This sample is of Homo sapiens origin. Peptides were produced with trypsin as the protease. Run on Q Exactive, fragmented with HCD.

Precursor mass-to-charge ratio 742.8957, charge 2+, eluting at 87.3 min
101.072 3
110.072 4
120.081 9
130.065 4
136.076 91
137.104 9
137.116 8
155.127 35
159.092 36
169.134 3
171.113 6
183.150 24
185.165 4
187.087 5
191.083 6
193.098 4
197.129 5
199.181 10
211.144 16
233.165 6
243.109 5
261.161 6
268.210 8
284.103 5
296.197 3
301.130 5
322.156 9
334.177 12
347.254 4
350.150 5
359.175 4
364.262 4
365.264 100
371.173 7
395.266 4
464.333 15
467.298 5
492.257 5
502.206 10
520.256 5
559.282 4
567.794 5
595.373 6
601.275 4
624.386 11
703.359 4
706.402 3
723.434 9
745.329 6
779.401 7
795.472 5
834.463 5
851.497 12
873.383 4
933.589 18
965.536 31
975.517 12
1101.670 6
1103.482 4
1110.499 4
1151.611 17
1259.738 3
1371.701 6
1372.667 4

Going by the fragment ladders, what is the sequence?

The precursor is at m/z 742.8957, its charge is 2+, and its neutral mass is 1483.777 Da.

With water plus a proton (19.018) as the starting point, the y ladder from the C-terminus reads:
y1 155.127: +136.109 = K(+8.01)
y2 268.210: +113.083 = L/I
y3 365.264: +97.054 = P
y4 464.333: +99.069 = V
y5 595.373: +131.040 = M
y6 723.434: +128.061 = Q
y7 851.497: +128.063 = Q
y8 965.536: +114.039 = N
y9 1151.611: +186.075 = W
y11 1371.701: +220.090 = a gap, perhaps G + Y
End of the y ladder to MH+: 113.08 = L/I

With a proton (1.007) as the starting point, the b ladder from the N-terminus reads:
b2 171.113: +170.106 = a gap, perhaps A + V, or G + L/I
b3 334.177: +163.064 = Y
b4 520.256: +186.079 = W

The complement of y 1371.701 lies 57.02 from b 171.113: G

With a calculated mass of 1483.774 Da, LGYWNQQMVPIK[Label:13C(6)15N(2)] is the matched peptide. Note that the steps do not separate L from I.

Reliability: confident, 99%
Annotated peaks: {"y3": 365.264, "imm. Y": 136.076, "imm. W": 159.092, "y1": 155.127, "y8": 965.536, "internal-PI-CO": 183.150, "y9": 1151.611, "internal-PI": 211.144, "y4": 464.333, "b3": 334.177, "y7": 851.497, "internal-NQQM": 502.206, "y6": 723.434, "internal-YW-CO": 322.156, "y1-H2O": 137.116, "y2": 268.210, "b2": 171.113, "y5": 595.373, "y11": 1371.701, "b6-NH3": 745.329, "internal-NQ": 243.109, "internal-VP": 197.129, "internal-YW": 350.150, "y7-NH3": 834.463, "b4": 520.256, "y9-NH3^2+": 567.794, "internal-WN": 301.130, "a4": 492.257, "y3-H2O": 347.254, "b7-NH3": 873.383, "internal-QMV": 359.175, "imm. Q": 101.072, "y6-NH3": 706.402, "internal-VP-CO": 169.134}